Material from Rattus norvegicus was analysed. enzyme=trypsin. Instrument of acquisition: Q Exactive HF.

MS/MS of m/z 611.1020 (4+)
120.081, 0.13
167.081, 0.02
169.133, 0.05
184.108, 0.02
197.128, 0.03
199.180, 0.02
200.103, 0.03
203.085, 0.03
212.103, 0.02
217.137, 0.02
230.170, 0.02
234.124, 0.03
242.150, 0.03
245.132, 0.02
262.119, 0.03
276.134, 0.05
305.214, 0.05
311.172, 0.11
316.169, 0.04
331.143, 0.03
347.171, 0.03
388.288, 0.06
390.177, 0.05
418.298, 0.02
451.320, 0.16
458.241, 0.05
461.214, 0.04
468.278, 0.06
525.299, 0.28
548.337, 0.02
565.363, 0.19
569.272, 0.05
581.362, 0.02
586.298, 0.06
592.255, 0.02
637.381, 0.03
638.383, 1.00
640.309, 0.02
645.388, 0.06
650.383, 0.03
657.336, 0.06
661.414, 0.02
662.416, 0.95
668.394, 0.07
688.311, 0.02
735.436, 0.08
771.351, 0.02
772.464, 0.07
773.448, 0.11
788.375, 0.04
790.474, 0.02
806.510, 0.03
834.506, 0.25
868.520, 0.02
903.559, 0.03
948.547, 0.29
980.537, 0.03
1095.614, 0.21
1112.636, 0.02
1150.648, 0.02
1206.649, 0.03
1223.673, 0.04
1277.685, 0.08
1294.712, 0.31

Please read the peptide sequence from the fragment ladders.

The precursor at m/z 611.1020, charge 4+, has a neutral mass of 2440.379 Da.

With water plus a proton (19.018) as the starting point, the y ladder from the C-terminus reads:
y1 451.320: +432.302 = K(+304.21)
y2 565.363: +114.043 = N
y3 662.416: +97.053 = P
y4 790.474: +128.058 = Q
y5 903.559: +113.085 = L/I
How far from the last y ion to MH+? 1537.83 = an unassigned stretch

b series, read from the N-terminus, beginning at a proton (1.007):
b1 468.278: +467.271 = Y with the terminal +304.21
b2 525.299: +57.021 = G
b3 638.383: +113.084 = L/I
b4 735.436: +97.053 = P
b5 834.506: +99.070 = V
b6 948.547: +114.041 = N
b7 1095.614: +147.067 = F
b8 1223.673: +128.059 = Q
b9 1294.712: +71.039 = A

Across the two ladders, b 1294.712 to the complement of y 903.559: 244.12 = perhaps F + P, or L/I + M (order unknown)

The steps fix (+304.21)-YGLPVNFQA<244.12>LQPNK(+304.21), where a mass stands for residues that they leave open. Read L as L or I.

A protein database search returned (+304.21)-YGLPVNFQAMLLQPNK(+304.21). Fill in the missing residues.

Gap 244.12 -> ML (244.125)
The peptide's calculated mass is 2440.380 Da.

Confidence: high
Fragment annotation: 638.383 b3; 662.416 y3; 1294.712 b9; 948.547 b6; 525.299 b2; 834.506 b5; 1095.614 b7; 565.363 y2; 451.320 y1; 120.081 imm(F); 311.172 PVN internal; 773.448 y4-NH3; 735.436 b4; 1277.685 b9-NH3; 772.464 y4-H2O; 645.388 y3-NH3; 468.278 b1; 586.298 PVNFQ internal; 657.336 PVNFQA internal; 276.134 FQ internal; 390.177 NFQ internal; 169.133 PV-CO internal; 305.214 tag ion; 458.241 PVNF internal; 1223.673 b8; 461.214 NFQA internal; 316.169 AML internal; 347.171 FQA internal; 234.124 NF-CO internal; 1206.649 b8-NH3; 242.150 LQ internal; 903.559 y5; 200.103 QA internal; 806.510 a5; 262.119 NF internal; 197.128 PV internal; 203.085 AM internal; 331.143 QAM internal; 790.474 y4; 212.103 PN internal; 245.132 ML internal; 217.137 ML-CO internal; 548.337 y2-NH3; 184.108 PN-CO internal